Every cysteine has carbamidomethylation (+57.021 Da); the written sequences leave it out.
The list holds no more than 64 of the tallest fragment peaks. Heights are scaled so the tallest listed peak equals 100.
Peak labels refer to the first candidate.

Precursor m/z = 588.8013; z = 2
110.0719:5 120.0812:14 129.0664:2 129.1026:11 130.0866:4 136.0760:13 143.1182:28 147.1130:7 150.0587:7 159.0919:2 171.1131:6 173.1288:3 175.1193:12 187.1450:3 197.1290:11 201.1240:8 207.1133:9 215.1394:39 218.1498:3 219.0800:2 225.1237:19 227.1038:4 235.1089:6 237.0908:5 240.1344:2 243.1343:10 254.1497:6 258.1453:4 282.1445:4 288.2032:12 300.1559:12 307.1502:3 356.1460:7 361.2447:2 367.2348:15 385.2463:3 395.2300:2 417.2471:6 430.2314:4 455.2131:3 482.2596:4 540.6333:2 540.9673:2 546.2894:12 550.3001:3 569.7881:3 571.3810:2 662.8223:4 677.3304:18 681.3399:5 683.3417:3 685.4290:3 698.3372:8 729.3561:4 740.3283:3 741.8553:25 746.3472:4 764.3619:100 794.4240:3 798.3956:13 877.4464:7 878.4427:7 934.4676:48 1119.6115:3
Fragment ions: 175.12 -> y1; 288.20 -> y2; 417.25 -> y3; 546.29 -> y4; 677.33 -> y5; 764.36 -> y6; 877.45 -> y7; 934.47 -> y8; 243.13 -> b2; 300.16 -> b3; 746.35 -> y6-18; 225.12 -> b2-18; 282.14 -> b3-18; 395.23 -> b4-18; 482.26 -> b5-18; 215.14 -> a2; 143.12 -> LG-28 internal; 171.11 -> LG internal; 173.13 -> IS-28 internal; 201.12 -> IS internal; 219.08 -> SM internal; 240.13 -> GIS-18 internal; 258.15 -> GIS internal; 878.44 -> y7 iso1
Possible peptides:
#1 ELGISMEELR: 99%
Modified residues: none; Calculated mass: 1175.5856 Da; Precursor error: +2.1 ppm; Protein match: Histone-lysine N-methyltransferase SETDB1 (SETDB1, Q15047); Protein's organism: Homo sapiens; Neutral mass: 1175.588 Da

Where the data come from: The specimen is from Homo sapiens. Fragmentation | HCD.